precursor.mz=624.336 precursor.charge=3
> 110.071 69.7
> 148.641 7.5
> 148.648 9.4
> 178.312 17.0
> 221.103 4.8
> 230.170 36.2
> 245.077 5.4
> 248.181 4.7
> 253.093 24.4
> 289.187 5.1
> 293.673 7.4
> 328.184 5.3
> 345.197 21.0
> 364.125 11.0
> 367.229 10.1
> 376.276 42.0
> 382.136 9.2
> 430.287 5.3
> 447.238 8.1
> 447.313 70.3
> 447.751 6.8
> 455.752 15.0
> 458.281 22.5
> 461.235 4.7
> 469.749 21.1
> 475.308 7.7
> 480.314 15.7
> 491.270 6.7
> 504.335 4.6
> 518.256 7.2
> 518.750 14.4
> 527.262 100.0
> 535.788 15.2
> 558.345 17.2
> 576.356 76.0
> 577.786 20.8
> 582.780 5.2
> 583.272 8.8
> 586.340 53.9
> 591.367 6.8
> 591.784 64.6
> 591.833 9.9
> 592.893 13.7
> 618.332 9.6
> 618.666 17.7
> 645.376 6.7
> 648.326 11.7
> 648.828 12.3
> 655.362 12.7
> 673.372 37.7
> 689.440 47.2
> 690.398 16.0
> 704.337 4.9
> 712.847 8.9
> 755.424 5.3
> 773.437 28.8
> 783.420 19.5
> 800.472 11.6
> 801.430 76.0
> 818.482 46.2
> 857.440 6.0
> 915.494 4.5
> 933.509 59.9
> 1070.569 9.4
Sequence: (tmt)-DIQSQHDELEAK(tmt) (confidence 0.99)
PTMs: a TMT 6/10/11-plex tag on the N-terminus and a TMT 6/10/11-plex tag on K12 | Chemical formula: C74[13C]8H133N19[15N]2O28 | Calculated monoisotopic mass: 1869.9838 Da | Intensity explained: 84% | Cleavages seen: 11 of 11 | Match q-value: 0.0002 | Measured neutral mass: 1869.986 Da
Assignments:
> 110.071 69.7 immonium H
> 148.641 7.5 unknown
> 148.648 9.4 unknown
> 178.312 17.0 unknown
> 221.103 4.8 unknown
> 230.170 36.2 cleaved tag
> 245.077 5.4 DE internal
> 248.181 4.7 unknown
> 253.093 24.4 HD internal
> 289.187 5.1 unknown
> 293.673 7.4 unknown
> 328.184 5.3 unknown
> 345.197 21.0 b1+
> 364.125 11.0 HDE-H2O internal
> 367.229 10.1 unknown
> 376.276 42.0 y1+
> 382.136 9.2 HDE internal
> 430.287 5.3 a2+
> 447.238 8.1 unknown
> 447.313 70.3 y2+
> 447.751 6.8 unknown
> 455.752 15.0 unknown
> 458.281 22.5 b2+
> 461.235 4.7 b6-NH3++
> 469.749 21.1 b6++
> 475.308 7.7 unknown
> 480.314 15.7 unknown
> 491.270 6.7 unknown
> 504.335 4.6 unknown
> 518.256 7.2 b7-H2O++
> 518.750 14.4 b7-NH3++
> 527.262 100.0 b7++
> 535.788 15.2 y7++
> 558.345 17.2 a3+
> 576.356 76.0 y3+
> 577.786 20.8 unknown
> 582.780 5.2 b8-H2O++
> 583.272 8.8 b8-NH3++
> 586.340 53.9 b3+
> 591.367 6.8 unknown
> 591.784 64.6 b8++
> 591.833 9.9 unknown
> 592.893 13.7 unknown
> 618.332 9.6 precursor-H2O+++
> 618.666 17.7 precursor-NH3+++
> 645.376 6.7 a4+
> 648.326 11.7 b9++
> 648.828 12.3 b9++ M+1
> 655.362 12.7 b4-H2O+
> 673.372 37.7 b4+
> 689.440 47.2 y4+
> 690.398 16.0 unknown
> 704.337 4.9 b10-NH3++
> 712.847 8.9 b10++
> 755.424 5.3 unknown
> 773.437 28.8 a5+
> 783.420 19.5 b5-H2O+
> 800.472 11.6 y5-H2O+
> 801.430 76.0 b5+
> 818.482 46.2 y5+
> 857.440 6.0 unknown
> 915.494 4.5 y6-H2O+
> 933.509 59.9 y6+
> 1070.569 9.4 y7+

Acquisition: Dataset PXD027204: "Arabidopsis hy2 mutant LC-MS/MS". Species of origin: Arabidopsis thaliana. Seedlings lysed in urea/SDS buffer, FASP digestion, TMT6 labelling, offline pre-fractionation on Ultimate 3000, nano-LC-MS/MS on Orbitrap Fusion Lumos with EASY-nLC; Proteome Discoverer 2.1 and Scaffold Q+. The sample: strain: Col-4; material: seedlings; genotype: wild type; medium: half-strength Murashige and Skoog, 1% sucrose, agar; fraction: 5. The proteins had been digested by trypsin. Instrument = Orbitrap Fusion Lumos; fragmentation = HCD.